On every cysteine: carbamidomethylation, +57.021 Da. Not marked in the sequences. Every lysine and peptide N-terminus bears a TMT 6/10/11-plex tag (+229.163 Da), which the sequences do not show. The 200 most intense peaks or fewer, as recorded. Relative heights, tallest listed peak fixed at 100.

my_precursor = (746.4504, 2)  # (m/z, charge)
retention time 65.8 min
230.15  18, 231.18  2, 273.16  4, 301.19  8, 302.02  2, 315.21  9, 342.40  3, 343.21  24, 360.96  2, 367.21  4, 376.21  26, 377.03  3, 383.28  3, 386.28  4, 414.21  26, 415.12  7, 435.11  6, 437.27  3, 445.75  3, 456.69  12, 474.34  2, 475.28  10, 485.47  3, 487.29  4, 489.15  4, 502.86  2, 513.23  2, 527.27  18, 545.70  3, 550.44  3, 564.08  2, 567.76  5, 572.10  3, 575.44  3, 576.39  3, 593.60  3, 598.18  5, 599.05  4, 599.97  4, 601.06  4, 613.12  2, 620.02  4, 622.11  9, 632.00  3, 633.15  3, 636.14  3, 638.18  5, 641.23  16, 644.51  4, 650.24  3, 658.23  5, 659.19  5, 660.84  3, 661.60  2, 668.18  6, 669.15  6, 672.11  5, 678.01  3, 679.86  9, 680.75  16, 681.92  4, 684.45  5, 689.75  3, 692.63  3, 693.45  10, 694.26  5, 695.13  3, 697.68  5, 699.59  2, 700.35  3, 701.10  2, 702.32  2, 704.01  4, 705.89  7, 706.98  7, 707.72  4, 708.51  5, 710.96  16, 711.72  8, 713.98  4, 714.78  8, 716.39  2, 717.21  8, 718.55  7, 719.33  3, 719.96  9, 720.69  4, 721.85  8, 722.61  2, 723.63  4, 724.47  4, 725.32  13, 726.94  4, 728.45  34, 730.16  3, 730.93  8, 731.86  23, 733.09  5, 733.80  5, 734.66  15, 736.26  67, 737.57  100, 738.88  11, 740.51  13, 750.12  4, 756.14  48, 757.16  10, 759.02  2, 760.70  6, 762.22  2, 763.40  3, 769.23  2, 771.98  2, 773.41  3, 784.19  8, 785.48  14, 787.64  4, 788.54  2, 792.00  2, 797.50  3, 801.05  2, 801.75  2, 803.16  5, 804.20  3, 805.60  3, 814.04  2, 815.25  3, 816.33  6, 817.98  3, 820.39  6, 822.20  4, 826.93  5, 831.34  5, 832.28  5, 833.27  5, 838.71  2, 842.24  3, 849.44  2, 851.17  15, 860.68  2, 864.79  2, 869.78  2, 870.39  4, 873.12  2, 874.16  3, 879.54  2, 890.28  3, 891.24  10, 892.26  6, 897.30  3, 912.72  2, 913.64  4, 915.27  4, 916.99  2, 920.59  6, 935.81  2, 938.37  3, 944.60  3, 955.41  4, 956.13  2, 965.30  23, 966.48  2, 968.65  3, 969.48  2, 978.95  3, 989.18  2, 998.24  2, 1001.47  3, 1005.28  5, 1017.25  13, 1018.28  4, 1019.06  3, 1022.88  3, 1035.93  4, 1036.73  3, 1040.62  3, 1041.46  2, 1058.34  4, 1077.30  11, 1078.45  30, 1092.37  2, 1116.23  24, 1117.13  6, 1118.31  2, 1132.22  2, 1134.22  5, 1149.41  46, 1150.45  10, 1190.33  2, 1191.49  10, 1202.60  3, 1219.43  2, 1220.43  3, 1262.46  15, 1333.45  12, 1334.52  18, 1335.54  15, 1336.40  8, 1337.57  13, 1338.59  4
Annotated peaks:
| m/z | ion |
|---|---|
| 376.21 | y1 |
| 475.28 | y2 |
| 622.11 | y3 |
| 736.26 | y4 |
| 851.17 | y5 |
| 965.30 | y6 |
| 1078.45 | y7 |
| 1149.41 | y8 |
| 343.21 | b1 |
| 414.21 | b2 |
| 527.27 | b3 |
| 641.23 | b4 |
| 756.14 | b5 |
| 870.39 | b6 |
| 1017.25 | b7 |
| 315.21 | a1 |
| 737.57 | prec-H2O++ |
| 377.03 | y1 M+1 |
| 415.12 | b2 M+1 |
| 757.16 | b5 M+1 |
| 966.48 | y6 M+1 |
| 1018.28 | b7 M+1 |
| 1150.45 | y8 M+1 |
Proposed peptides:
#1 IALNDNFVK, 0.99
PTMs: only the fixed ones | Molecular formula: C63[13C]8H116N14[15N]2O18 | Calculated mass: 1490.8863 Da | Share of listed intensity explained: 36% | Bond coverage: 8 of 8 | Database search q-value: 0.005 | Cleavage: one end was not made by the enzyme

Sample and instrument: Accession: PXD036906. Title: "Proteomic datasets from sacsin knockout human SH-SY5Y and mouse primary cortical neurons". Taxonomy: Mus musculus. Enzyme used for proteolysis: trypsin. Precursor fragmentation: CID. Fragment masses are of low resolution, good to about 0.5 m/z.